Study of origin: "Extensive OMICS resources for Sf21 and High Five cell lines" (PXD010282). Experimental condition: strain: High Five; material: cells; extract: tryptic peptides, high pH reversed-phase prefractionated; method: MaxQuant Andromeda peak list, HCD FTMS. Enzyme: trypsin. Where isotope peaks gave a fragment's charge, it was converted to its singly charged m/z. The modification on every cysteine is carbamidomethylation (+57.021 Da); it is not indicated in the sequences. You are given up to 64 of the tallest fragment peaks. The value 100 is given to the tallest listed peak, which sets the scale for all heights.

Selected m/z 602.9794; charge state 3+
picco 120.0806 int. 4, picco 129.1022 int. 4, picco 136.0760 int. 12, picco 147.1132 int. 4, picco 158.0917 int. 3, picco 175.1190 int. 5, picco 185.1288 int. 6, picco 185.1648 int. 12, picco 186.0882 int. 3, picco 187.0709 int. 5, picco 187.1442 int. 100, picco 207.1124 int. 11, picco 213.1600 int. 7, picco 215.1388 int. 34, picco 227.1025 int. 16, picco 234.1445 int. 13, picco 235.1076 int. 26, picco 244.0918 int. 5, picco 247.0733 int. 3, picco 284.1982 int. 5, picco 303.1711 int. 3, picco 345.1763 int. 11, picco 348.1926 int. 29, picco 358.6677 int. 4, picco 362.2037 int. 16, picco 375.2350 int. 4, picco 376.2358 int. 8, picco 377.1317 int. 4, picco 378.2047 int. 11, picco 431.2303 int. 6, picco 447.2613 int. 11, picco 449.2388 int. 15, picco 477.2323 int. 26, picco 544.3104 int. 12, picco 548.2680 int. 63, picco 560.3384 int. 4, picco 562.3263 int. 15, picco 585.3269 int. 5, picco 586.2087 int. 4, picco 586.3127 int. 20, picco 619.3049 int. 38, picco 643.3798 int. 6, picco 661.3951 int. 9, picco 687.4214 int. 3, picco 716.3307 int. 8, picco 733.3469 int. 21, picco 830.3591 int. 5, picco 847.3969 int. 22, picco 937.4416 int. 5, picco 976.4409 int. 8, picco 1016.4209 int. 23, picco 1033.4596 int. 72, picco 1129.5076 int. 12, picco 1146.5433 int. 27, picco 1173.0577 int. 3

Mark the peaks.
147.1132,y1
234.1445,y2
362.2037,y3
477.2323,y4
548.2680,y5
619.3049,y6
733.3469,y7
847.3969,y8
976.4409,y9
1033.4596,y10
1146.5433,y11
215.1388,b2
378.2047,b3
449.2388,b4
562.3263,b5
661.3951,b6
129.1022,y1-H2O
345.1763,y3-NH3
716.3307,y7-NH3
358.6677,y7-NH3 2+
830.3591,y8-NH3
1016.4209,y10-NH3
1129.5076,y11-NH3
431.2303,b4-H2O
544.3104,b5-H2O
643.3798,b6-H2O
187.1442,a2
158.0917,internal-NA-CO
185.1288,internal-AL
185.1648,internal-LV-CO
186.0882,internal-NA
187.0709,internal-GE
207.1124,internal-YA-CO
213.1600,internal-LV
235.1076,internal-YA
244.0918,internal-EN
284.1982,internal-ALV
348.1926,internal-IYA
447.2613,internal-YALV
136.0760,imm Y

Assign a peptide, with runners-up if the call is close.
TIYALVLGENNAADQSK (99%)